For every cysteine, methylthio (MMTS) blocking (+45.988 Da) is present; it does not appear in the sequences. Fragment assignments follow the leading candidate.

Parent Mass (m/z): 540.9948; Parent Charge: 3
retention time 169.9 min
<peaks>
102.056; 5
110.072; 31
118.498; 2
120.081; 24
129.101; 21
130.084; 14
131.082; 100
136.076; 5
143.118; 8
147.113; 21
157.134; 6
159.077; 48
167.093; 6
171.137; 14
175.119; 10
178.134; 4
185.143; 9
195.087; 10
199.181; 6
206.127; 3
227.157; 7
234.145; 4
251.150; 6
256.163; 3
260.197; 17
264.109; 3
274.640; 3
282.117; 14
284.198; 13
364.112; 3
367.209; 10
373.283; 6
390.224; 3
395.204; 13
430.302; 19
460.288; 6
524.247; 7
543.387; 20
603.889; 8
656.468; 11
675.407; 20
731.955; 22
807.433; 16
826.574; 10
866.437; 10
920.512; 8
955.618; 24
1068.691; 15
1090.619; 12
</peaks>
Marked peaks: 147.113 (y1), 260.197 (y2), 373.283 (y3), 430.302 (y4), 543.387 (y5), 656.468 (y6), 826.574 (y8), 955.618 (y9), 1068.691 (y10), 675.407 (y13++), 731.955 (y14++), 159.077 (b2), 866.437 (b9), 129.101 (y1-H2O), 130.084 (y1-NH3), 131.082 (a2), 167.093 (int. GH-CO), 195.087 (int. GH), 251.150 (int. HL), 284.198 (int. AVI), 395.204 (int. LSGH), 102.056 (immonium E), 110.072 (immonium H)
Candidate peptides: {"SALSGHLEAVILGLLK": "99%"}
Elemental formula: C74H129N19O21 | Calculated mass: 1619.9610 Da | Bonds covered: 12 of 15 | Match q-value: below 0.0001 | Neutral mass: 1619.963 Da

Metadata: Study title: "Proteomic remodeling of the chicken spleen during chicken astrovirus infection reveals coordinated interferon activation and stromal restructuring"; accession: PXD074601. Organism: Gallus gallus. Sample conditions: strain: specific-pathogen-free White Leghorn; material: spleen; time: 4 days post-infection. The protease here was trypsin. MS used: Q Exactive.